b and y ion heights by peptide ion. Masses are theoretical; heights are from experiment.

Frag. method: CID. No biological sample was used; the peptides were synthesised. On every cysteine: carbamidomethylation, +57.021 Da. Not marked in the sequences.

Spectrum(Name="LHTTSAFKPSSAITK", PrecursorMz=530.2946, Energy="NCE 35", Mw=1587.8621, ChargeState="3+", msms={
    248.1605: (40, "y2"),
    251.1503: (370, "b2"),
    303.6765: (10, "y6++"),
    352.1979: (280, "b3"),
    416.2504: (70, "y8++"),
    443.7427: (20, "b8++"),
    453.2456: (10, "b4"),
    489.7846: (40, "y9++"),
    492.2691: (30, "b9++"),
    525.3031: (10, "y10++"),
    568.8192: (60, "y11++"),
    606.3457: (60, "y6"),
    611.3148: (60, "b6"),
    614.8196: (20, "b12++"),
    619.3430: (150, "y12++"),
    669.8668: (999, "y13++"),
    703.3985: (759, "y7"),
    721.8856: (30, "b14++"),
    738.3963: (70, "y14++"),
    758.3832: (190, "b7"),
    831.4935: (30, "y8"),
    886.4781: (30, "b8"),
    978.5618: (10, "y9")
})

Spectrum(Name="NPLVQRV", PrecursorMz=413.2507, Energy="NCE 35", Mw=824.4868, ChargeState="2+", msms={
    212.1030: (280, "b2"),
    274.1874: (160, "y2"),
    307.7029: (330, "y5++"),
    325.1870: (579, "b3"),
    354.7112: (579, "b6++"),
    356.2292: (969, "y6++"),
    402.2459: (859, "y3"),
    424.2554: (170, "b4"),
    501.3144: (999, "y4"),
    552.3140: (40, "b5"),
    614.3984: (360, "y5"),
    708.4152: (70, "b6"),
    711.4512: (50, "y6")
})

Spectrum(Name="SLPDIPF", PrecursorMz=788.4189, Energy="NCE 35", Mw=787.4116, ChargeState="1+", msms={
    263.1390: (40, "y2"),
    298.1761: (30, "b3"),
    413.2031: (40, "b4"),
    526.2871: (999, "b5"),
    588.3028: (260, "y5"),
    623.3399: (20, "b6"),
    701.3868: (50, "y6")
})

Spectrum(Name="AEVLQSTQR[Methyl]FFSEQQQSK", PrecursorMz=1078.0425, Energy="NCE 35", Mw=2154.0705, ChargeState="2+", msms={
    362.2034: (80, "y3"),
    413.2395: (30, "b4"),
    490.2620: (80, "y4"),
    514.2802: (40, "b9++"),
    541.2980: (30, "b5"),
    564.7697: (20, "y9++"),
    587.8144: (20, "b10++"),
    618.3206: (210, "y5"),
    628.3301: (60, "b6"),
    649.8280: (30, "y10++"),
    661.3486: (10, "b11++"),
    713.8573: (30, "y11++"),
    729.3777: (50, "b7"),
    747.3632: (250, "y6"),
    764.3812: (40, "y12++"),
    769.3859: (40, "b13++"),
    807.8972: (80, "y13++"),
    833.4152: (20, "b14++"),
    834.3952: (460, "y7"),
    857.4363: (20, "b8"),
    871.9265: (30, "y14++"),
    897.4445: (100, "b15++"),
    928.4685: (170, "y15++"),
    961.4738: (110, "b16++"),
    978.0027: (689, "y16++"),
    981.4636: (130, "y8"),
    1004.9898: (90, "b17++"),
    1027.5531: (400, "b9"),
    1042.5240: (250, "y17++"),
    1128.5320: (330, "y9"),
    1174.6215: (240, "b10"),
    1298.6488: (120, "y10"),
    1321.6899: (999, "b11"),
    1408.7219: (350, "b12"),
    1426.7074: (90, "y11"),
    1527.7550: (140, "y12"),
    1537.7645: (779, "b13"),
    1614.7871: (260, "y13"),
    1665.8231: (380, "b14"),
    1742.8456: (60, "y14"),
    1793.8817: (330, "b15"),
    1921.9403: (50, "b16")
})

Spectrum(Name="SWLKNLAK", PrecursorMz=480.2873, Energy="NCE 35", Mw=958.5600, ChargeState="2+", msms={
    147.1128: (50, "y1"),
    218.1499: (30, "y2"),
    274.1186: (490, "b2"),
    331.2340: (20, "y3"),
    343.7316: (50, "y6++"),
    387.2027: (70, "b3"),
    436.7713: (130, "y7++"),
    445.2769: (150, "y4"),
    573.3719: (380, "y5"),
    629.3406: (20, "b5"),
    686.4559: (999, "y6"),
    742.4246: (60, "b6"),
    813.4617: (200, "b7")
})

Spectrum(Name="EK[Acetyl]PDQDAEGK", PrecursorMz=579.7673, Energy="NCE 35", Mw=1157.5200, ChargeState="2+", msms={
    204.1343: (40, "y2"),
    300.1554: (110, "b2"),
    333.1768: (20, "y3"),
    404.2140: (30, "y4"),
    430.1932: (310, "y8++"),
    519.2409: (60, "y5"),
    647.2995: (30, "y6"),
    762.3264: (20, "y7"),
    859.3792: (999, "y8"),
    955.4003: (10, "b8")
})

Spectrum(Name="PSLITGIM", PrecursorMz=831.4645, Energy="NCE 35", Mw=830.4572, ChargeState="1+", msms={
    298.1761: (70, "b3"),
    411.2602: (180, "b4"),
    421.2115: (40, "y4"),
    512.3079: (160, "b5"),
    534.2956: (40, "y5"),
    569.3293: (430, "b6"),
    647.3796: (30, "y6"),
    682.4134: (999, "b7")
})

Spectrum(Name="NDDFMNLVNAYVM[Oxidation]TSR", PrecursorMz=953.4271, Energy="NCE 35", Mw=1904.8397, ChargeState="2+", msms={
    345.1041: (50, "b3"),
    363.1987: (125, "y3"),
    492.1725: (125, "b4"),
    510.2341: (325, "y4"),
    609.3025: (475, "y5"),
    623.2130: (150, "b5"),
    737.2559: (150, "b6"),
    772.3658: (799, "y6"),
    781.3787: (300, "y13++"),
    838.8922: (50, "y14++"),
    843.4029: (400, "y7"),
    850.3400: (375, "b7"),
    896.4056: (100, "y15++"),
    957.4459: (75, "y8"),
    1056.5143: (999, "y9"),
    1063.4513: (75, "b9"),
    1134.4884: (375, "b10"),
    1169.5983: (275, "y10"),
    1283.6412: (425, "y11"),
    1297.5518: (175, "b11"),
    1396.6201: (200, "b12"),
    1414.6818: (175, "y12"),
    1543.6555: (75, "b13"),
    1561.7501: (25, "y13"),
    1731.7352: (50, "b15")
})